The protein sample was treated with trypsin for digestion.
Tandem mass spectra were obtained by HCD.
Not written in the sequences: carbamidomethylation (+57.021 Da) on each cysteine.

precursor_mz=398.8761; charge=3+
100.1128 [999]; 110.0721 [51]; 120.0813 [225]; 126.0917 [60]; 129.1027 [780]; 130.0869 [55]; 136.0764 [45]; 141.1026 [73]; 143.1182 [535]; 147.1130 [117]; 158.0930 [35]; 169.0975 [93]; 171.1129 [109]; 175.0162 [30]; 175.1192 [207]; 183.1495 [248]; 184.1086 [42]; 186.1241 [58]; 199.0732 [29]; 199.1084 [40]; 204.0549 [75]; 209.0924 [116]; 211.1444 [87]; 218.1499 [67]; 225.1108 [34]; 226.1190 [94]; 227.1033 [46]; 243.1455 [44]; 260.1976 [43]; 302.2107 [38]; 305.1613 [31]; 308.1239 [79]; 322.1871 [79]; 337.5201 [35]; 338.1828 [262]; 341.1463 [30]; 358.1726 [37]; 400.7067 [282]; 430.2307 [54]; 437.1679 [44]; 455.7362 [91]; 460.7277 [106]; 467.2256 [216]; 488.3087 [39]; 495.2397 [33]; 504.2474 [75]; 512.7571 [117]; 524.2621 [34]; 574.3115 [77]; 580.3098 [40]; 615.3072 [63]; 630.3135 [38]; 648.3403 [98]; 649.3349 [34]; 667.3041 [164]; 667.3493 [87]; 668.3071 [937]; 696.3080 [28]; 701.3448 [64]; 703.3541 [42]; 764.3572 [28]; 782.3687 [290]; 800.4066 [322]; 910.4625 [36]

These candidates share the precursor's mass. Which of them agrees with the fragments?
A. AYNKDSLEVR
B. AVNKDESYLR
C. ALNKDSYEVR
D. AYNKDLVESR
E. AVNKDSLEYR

E, which is AVNKDSLEYR. Counting the matched b and y ions gives 1 for A, 7 for B, 1 for C, 1 for D and 10 for E.

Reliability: 0.99
What each peak is: 143.1182 [a2+], 782.3687 [y6+], 338.1828 [y2+], 467.2256 [y3+], 175.1192 [y1+], 512.7571 [y8++], 171.1129 [b2+], 455.7362 [y7++], 504.2474 [y8-NH3++], 615.3072 [b6+], 136.0764 [imm Y], 580.3098 [y4+], 358.1726 [internal NKD], 910.4625 [y7+], 158.0930 [y1-NH3+], 225.1108 [y3-H2O++], 649.3349 [y5-H2O+], 764.3572 [y6-H2O+]